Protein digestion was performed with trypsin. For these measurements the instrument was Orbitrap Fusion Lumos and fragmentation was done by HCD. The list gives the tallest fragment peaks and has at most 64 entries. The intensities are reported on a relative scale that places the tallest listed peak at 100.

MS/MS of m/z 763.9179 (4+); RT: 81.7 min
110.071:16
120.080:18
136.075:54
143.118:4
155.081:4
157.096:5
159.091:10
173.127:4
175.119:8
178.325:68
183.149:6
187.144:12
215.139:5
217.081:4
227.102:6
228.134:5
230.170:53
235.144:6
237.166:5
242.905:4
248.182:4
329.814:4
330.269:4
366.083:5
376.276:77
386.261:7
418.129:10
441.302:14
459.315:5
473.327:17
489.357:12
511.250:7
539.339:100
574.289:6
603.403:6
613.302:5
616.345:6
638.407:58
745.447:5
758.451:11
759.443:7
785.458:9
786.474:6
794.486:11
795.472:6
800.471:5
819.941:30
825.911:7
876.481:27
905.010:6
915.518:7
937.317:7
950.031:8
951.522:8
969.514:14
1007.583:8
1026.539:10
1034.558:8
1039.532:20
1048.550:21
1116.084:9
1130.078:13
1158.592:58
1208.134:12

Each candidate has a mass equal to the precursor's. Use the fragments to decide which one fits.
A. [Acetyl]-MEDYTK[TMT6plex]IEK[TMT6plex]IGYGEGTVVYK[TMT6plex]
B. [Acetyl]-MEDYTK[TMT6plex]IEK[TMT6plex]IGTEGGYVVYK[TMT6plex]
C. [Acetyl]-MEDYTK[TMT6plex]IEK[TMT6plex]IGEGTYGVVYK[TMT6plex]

C.

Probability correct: 99%
What each peak is: 136.075: Y immonium; 157.096: internal-GV; 230.170: intact tag; 376.276: y1; 418.129: b3; 441.302: internal-TK[TMT6plex]-H2O; 459.315: internal-TK[TMT6plex]; 511.250: b6-H2O(2+); 539.339: y2; 638.407: y3; 794.486: y5; 819.941: b9(2+); 876.481: b10(2+); 905.010: b11(2+); 969.514: b12(2+); 1007.583: y14(2+); 1039.532: b14-H2O(2+); 1048.550: b14(2+); 1130.078: b15(2+); 1158.592: b16(2+); 1208.134: b17(2+)